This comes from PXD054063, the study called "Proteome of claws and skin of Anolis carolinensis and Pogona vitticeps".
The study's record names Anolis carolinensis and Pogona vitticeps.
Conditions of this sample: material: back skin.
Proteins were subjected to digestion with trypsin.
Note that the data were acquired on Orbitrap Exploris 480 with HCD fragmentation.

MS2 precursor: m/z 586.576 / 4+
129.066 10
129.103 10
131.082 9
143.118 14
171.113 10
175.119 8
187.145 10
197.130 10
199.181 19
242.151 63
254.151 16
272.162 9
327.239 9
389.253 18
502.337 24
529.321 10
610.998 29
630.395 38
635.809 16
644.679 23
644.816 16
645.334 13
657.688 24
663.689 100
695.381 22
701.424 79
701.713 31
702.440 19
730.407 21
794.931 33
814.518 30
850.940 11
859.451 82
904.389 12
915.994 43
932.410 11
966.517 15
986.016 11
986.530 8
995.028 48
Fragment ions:
175.12	y1 +R
389.25	y3 +IT
502.34	y4 +L
630.40	y5 +Q
814.52	y7 +LA
529.32	y9++ +DK
730.41	y12++ +MRD
794.93	y13++ +E
859.45	y14++ +E
915.99	y15++ +L
611.00	y15+++
966.52	y16++ +T
644.68	y16+++
995.03	y17++ +G
663.69	y17+++
129.07	b2 +AG
242.15	b3 +L
850.94	y14-NH3++
986.02	y17-H2O++
143.12	internal GL-CO
171.11	internal GL
254.15	internal LGT-H2O
272.16	internal LGT
Best candidate: AGLLGTLEEMRDDKLAQLITR
How sure: 0.99
Alternatives: none
Mods: none
Formula: C100H175N29O33S
Theoretical neutral mass: 2342.2628 Da
Intensity explained: 67%
Bond coverage: 14 of 20